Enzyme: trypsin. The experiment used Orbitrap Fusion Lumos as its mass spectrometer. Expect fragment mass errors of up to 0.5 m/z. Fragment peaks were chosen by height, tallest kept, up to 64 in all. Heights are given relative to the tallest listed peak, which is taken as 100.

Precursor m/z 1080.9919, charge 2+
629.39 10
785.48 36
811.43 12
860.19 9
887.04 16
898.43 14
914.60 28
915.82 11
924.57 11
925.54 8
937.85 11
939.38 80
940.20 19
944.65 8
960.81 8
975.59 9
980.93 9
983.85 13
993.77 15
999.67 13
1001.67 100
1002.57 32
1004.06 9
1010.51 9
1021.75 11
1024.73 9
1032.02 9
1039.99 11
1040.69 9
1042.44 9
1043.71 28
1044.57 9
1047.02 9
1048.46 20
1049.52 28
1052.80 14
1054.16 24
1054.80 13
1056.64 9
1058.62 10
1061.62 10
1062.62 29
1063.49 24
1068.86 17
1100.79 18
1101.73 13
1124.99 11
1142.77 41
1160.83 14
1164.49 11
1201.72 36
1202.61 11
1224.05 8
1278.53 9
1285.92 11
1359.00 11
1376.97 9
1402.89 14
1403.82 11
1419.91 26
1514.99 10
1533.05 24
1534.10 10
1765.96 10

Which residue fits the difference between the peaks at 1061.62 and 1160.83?
The gap is 99.21, which matches valine (V), residue mass 99.07.

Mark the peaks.
785.48 y7, 914.60 y8 +E, 1001.67 y9 +S, 1100.79 y10 +V, 1201.72 y11 +T, 1419.91 y12 +W[Dioxidation], 1533.05 y13 +L, 860.19 y15²⁺ +SV, 629.39 b6, 960.81 b8 +LW[Dioxidation], 1061.62 b9 +T, 1160.83 b10 +V, 1376.97 b12 +SE, 1043.71 b9-H2O, 1142.77 b10-H2O, 1359.00 b12-H2O, 1002.57 y9 iso1, 1044.57 b9-H2O iso1, 1101.73 y10 iso1, 1202.61 y11 iso1, 1534.10 y13 iso1

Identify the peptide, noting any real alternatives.
VVDESVLW[Dioxidation]TVSEDM[Oxidation]GSGFR - fairly confident

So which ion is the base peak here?
m/z 1001.67 corresponds to y9, i.e. the last 9 residues (SEDMGSGFR), charge 1+.

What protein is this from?
Ricin B lectin domain-containing protein (SELMODRAFT_156406, D8SLH7), residues 75 to 93 (shared; other genes: 1).

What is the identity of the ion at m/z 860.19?
The ion at m/z 860.19 is y15²⁺, corresponding to the last 15 residues (SVLWTVSEDMGSGFR), charge 2+.